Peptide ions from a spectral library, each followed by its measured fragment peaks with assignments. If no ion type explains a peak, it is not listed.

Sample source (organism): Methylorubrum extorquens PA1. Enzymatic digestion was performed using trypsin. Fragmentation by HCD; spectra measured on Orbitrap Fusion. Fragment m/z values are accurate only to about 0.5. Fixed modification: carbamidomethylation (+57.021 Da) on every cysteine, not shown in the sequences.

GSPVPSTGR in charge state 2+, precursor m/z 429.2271
1. 145.06 (2) b2
2. 175.13 (10) y1
3. 215.14 (3) y2-NH3
4. 224.02 (9) b3-H2O
5. 242.14 (7) b3
6. 259.22 (19) y5 2+
7. 517.27 (100) y5
8. 518.24 (19) y5 iso1
9. 616.37 (2) y6
Certainty: secure, 99%

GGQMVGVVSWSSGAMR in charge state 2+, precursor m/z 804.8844
1. 115.12 (8) b2
2. 159.16 (10) imm(W)
3. 215.18 (9) a3
4. 242.98 (40) b3
5. 357.16 (18) b4-NH3
6. 374.16 (29) b4
7. 434.26 (13) y4
8. 456.29 (20) b5-NH3
9. 473.19 (24) b5
10. 513.37 (10) b6-NH3
11. 521.37 (8) y5
12. 530.31 (10) b6
13. 540.24 (9) y10 2+
14. 590.49 (8) y6-H2O
15. 608.29 (24) y6
16. 611.29 (14) b7-H2O
17. 612.24 (14) b7-NH3
18. 629.49 (15) b7
19. 794.22 (27) y7
20. 795.30 (12) y7 iso1
21. 881.51 (71) y8
22. 882.53 (11) y8 iso1
23. 980.56 (70) y9
24. 981.51 (18) y9 iso1
25. 1079.60 (25) y10
26. 1136.60 (100) y11
27. 1137.56 (22) y11 iso1
28. 1235.66 (31) y12
Certainty: secure, 99%